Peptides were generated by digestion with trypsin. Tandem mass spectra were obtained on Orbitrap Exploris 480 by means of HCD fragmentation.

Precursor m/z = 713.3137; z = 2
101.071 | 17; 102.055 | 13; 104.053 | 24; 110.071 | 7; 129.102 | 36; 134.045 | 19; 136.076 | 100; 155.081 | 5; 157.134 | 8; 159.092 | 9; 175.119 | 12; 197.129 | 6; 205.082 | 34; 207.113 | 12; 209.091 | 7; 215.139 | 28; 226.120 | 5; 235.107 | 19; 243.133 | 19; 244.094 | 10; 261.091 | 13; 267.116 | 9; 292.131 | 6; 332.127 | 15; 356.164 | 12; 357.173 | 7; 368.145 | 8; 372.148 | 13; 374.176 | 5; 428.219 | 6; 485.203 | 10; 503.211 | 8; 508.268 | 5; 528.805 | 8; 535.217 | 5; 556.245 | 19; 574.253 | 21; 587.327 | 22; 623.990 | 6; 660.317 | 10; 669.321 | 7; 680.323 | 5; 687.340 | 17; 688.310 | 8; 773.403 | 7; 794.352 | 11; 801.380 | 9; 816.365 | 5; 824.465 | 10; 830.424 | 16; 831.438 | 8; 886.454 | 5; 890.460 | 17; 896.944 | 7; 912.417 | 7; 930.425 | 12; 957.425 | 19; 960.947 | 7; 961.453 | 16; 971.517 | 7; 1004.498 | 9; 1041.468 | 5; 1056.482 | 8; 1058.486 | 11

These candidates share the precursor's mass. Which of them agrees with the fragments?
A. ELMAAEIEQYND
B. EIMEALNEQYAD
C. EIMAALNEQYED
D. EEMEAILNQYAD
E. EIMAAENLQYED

Option B: EIMEALNEQYAD.

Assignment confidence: 99%
Ions assigned:
imm Q: 101.071
a1: 102.055
imm M: 104.053
y1: 134.045
imm Y: 136.076
y2: 205.082
int. YA-CO: 207.113
a2: 215.139
int. YA: 235.107
b2: 243.133
int. NE: 244.094
int. ME: 261.091
int. QY: 292.131
int. MEA: 332.127
b3-H2O: 356.164
y3: 368.145
b3: 374.176
b4-H2O: 485.203
b4: 503.211
int. NEQY: 535.217
b5-H2O: 556.245
b5: 574.253
b6-H2O: 669.321
b6: 687.340
b7: 801.380
b8-H2O: 912.417
b8: 930.425
b9-NH3: 1041.468
b9: 1058.486